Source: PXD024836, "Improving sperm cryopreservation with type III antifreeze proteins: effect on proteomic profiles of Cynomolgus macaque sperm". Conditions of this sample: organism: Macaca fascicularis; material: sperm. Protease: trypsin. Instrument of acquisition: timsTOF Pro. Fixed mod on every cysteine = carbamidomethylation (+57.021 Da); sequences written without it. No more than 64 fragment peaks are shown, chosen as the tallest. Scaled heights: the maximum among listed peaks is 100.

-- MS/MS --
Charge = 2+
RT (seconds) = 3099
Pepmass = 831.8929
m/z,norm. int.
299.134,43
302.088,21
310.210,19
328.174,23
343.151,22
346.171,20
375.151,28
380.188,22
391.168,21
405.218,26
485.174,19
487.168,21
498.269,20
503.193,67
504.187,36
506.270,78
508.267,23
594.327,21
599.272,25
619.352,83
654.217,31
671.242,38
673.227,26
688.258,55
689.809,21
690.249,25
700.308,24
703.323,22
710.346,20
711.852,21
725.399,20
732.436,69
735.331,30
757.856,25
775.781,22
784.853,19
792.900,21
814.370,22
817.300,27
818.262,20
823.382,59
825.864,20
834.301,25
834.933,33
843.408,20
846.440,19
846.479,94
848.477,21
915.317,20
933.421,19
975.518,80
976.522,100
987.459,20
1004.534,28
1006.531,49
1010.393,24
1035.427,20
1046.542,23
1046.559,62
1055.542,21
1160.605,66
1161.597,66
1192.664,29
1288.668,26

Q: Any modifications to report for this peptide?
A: No.

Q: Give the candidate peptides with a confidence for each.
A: AGDMQNAENILTVMR (secure, 99%)

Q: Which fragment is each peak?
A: 405.218: y3 +VMR; 506.270: y4 +T; 619.352: y5 +L; 732.436: y6 +I; 846.479: y7 +N; 975.518: y8 +E; 1046.559: y9 +A; 1160.605: y10 +N; 1288.668: y11 +Q; 710.346: y12 2+ +M; 503.193: b5; 688.258: b7 +NA; 817.300: b8 +E; 485.174: b5-H2O; 671.242: b7-NH3; 823.382: parent-NH3 2+

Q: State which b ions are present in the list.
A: b5, b7 and b8.